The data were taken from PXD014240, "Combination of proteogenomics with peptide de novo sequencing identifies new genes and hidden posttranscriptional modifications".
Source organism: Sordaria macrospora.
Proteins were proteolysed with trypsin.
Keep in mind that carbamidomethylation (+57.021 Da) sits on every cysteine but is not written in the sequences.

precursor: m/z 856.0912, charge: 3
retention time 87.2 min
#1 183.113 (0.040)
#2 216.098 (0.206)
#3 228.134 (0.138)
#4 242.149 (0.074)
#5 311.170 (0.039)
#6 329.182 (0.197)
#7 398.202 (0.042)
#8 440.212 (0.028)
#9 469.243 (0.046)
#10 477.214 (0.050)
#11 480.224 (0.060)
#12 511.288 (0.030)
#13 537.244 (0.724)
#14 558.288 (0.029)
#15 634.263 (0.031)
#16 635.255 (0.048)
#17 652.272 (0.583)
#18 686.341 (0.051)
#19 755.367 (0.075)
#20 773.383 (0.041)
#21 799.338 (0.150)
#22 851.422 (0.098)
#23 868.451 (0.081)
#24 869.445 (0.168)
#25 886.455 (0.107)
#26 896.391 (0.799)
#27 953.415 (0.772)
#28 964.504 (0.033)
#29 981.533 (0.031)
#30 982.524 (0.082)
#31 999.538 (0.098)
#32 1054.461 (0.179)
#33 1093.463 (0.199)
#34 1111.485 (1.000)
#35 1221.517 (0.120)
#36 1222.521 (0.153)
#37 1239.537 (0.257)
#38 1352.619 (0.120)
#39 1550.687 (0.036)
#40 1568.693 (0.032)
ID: LNTSAAQSLLSQLQGTGPFN[Deamidated]GSSMR
Reliability: firm, 99%
Runners-up: none
Chemical formula: C107H176N32O39S
Calculated monoisotopic mass: 2565.2493 Da
Error: +1.0 ppm
Share of listed intensity explained: 96%
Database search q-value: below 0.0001
Protein: 26S proteasome regulatory subunit RPN2 (SMACR_08623, A0A8S8ZDR2)
Observed mass: 2565.252 Da
Order not shown by the fragments: L1-N2, S4-A6, S11-Q12, S22-R25
Ions assigned: int. NT at 216.098, b2 at 228.134, int. QL at 242.149, b3-H2O at 311.170, b3 at 329.182, b4-H2O at 398.202, b5-H2O at 469.243, y9^2 at 477.214, y4 at 480.224, y5 at 537.244, b6 at 558.288, y6-H2O at 634.263, y6 at 652.272, b7 at 686.341, b8-H2O at 755.367, b8 at 773.383, y7 at 799.338, b9-H2O at 868.451, b9-NH3 at 869.445, b9 at 886.455, y8 at 896.391, y9 at 953.415, b10-H2O at 981.533, b10-NH3 at 982.524, b10 at 999.538, y10 at 1054.461, y11-H2O at 1093.463, y11 at 1111.485, y12-H2O at 1221.517, y12-NH3 at 1222.521, y12 at 1239.537, y13 at 1352.619, y15-NH3 at 1550.687